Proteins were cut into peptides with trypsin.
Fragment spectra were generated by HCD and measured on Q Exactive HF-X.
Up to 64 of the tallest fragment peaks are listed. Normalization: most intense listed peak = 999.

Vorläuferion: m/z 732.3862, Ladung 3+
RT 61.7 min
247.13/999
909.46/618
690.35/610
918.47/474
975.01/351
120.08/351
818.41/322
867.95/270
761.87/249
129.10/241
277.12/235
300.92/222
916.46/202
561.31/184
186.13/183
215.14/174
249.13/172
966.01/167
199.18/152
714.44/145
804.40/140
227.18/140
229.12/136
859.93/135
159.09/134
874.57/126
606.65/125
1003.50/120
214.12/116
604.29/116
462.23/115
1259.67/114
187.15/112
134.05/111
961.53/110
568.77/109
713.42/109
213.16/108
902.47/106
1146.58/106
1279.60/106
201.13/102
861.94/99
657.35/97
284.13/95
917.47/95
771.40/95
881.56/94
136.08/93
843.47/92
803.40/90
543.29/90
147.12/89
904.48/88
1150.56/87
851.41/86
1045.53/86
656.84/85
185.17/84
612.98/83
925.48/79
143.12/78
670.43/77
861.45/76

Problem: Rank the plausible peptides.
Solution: FEGKVEPESFEKDIVTLLD - 0.99

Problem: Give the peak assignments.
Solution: 120.08 (imm(F)) | 134.05 (y1) | 185.17 (IV-CO internal) | 186.13 (GK internal) | 187.15 (TL-CO internal) | 199.18 (LL-CO internal) | 201.13 (VT internal) | 213.16 (IV internal) | 215.14 (TL internal) | 227.18 (LL internal) | 229.12 (y2-H2O) | 247.13 (y2) | 249.13 (a2) | 277.12 (b2) | 561.31 (b5) | 690.35 (b6) | 761.87 (b13^2+) | 818.41 (b14^2+) | 867.95 (b15^2+) | 909.46 (b16-H2O^2+) | 916.46 (b8) | 918.47 (b16^2+) | 966.01 (b17-H2O^2+) | 975.01 (b17^2+) | 1003.50 (b9) | 1150.56 (b10) | 1279.60 (b11)

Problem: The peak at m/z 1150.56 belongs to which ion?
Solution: At m/z 1150.56 the ion is b10, which denotes the first 10 residues (FEGKVEPESF), charge 1+.